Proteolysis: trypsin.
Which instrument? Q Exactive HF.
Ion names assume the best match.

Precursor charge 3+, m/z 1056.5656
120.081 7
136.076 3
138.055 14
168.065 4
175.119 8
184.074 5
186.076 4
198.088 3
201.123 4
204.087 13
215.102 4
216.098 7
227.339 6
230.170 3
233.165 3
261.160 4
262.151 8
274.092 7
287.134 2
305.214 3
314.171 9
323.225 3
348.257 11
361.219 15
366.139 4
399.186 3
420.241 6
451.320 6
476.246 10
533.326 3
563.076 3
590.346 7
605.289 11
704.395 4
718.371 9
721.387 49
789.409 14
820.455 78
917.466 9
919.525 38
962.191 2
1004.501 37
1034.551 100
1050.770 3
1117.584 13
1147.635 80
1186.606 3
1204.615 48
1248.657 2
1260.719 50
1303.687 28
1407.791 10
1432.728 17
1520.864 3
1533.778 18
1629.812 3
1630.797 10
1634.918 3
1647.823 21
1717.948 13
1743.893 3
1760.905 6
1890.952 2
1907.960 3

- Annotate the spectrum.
  imm. F 120.081 | y1+ 175.119 | internal-NT-H2O 198.088 | internal-SL 201.123 | internal-VD 215.102 | internal-NT 216.098 | internal-IF-CO 233.165 | internal-IF 261.160 | y2+ 262.151 | internal-SQA 287.134 | whole tag 305.214 | internal-VVD 314.171 | y3+ 361.219 | b1+ 420.241 | y4+ 476.246 | b2+ 533.326 | b3+ 590.346 | y5+ 605.289 | y6+ 718.371 | b4+ 721.387 | y7+ 789.409 | b5+ 820.455 | y8+ 917.466 | b6+ 919.525 | y9+ 1004.501 | b7+ 1034.551 | y10+ 1117.584 | b8+ 1147.635 | y11-H2O+ 1186.606 | y11+ 1204.615 | b9+ 1260.719 | y12+ 1303.687 | b10+ 1407.791 | y13+ 1432.728 | b11+ 1520.864 | y14+ 1533.778 | y15-H2O+ 1629.812 | y15-NH3+ 1630.797 | b12+ 1634.918 | y15+ 1647.823 | b13-H2O+ 1717.948 | y16+ 1760.905 | y17-NH3+ 1890.952 | y17+ 1907.960

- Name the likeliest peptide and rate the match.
  [TMTpro]-DLGMVVDLIFLNTEVSLSQALEDVSR
Est. probability: 99%